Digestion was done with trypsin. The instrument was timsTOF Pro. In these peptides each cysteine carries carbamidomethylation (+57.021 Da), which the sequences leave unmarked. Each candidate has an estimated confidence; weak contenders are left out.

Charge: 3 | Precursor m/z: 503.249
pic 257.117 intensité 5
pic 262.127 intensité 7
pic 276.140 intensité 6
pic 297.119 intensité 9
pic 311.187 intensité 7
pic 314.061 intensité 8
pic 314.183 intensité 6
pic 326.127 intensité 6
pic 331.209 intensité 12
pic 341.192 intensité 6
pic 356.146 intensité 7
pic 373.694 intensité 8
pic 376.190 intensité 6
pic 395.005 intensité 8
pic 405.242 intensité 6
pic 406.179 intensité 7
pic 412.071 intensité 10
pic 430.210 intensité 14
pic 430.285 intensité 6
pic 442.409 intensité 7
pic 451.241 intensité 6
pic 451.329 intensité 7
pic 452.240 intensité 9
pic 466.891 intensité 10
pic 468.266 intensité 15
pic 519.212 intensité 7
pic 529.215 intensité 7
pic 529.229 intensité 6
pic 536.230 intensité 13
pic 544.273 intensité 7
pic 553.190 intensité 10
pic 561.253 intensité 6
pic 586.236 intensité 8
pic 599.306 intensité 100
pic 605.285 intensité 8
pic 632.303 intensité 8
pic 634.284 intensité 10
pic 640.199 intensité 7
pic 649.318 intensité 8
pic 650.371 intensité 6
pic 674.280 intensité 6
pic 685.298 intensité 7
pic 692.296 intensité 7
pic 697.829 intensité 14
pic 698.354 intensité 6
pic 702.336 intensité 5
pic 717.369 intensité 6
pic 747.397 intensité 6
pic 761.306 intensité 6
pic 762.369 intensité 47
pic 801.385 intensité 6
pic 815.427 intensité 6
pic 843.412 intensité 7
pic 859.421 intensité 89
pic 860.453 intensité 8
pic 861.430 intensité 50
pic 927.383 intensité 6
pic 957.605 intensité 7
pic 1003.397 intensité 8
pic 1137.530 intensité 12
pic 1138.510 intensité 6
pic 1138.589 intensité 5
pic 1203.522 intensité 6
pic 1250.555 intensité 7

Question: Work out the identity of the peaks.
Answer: 331.209 -> y3 | 468.266 -> y4 | 599.306 -> y5 | 762.369 -> y6 | 859.421 -> y7 | 430.210 -> y7^2+ | 697.829 -> y11^2+ | 649.318 -> b5 | 373.694 -> b6^2+ | 314.183 -> y3-NH3 | 451.241 -> y4-NH3 | 326.127 -> internal-MHG | 536.230 -> internal-KEDY

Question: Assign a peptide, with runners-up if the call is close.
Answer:
  IKEDYPYMHGVR (0.99)

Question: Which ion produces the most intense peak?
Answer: The signal at m/z 599.306 corresponds to y5, namely the last 5 residues (MHGVR), charge 1+.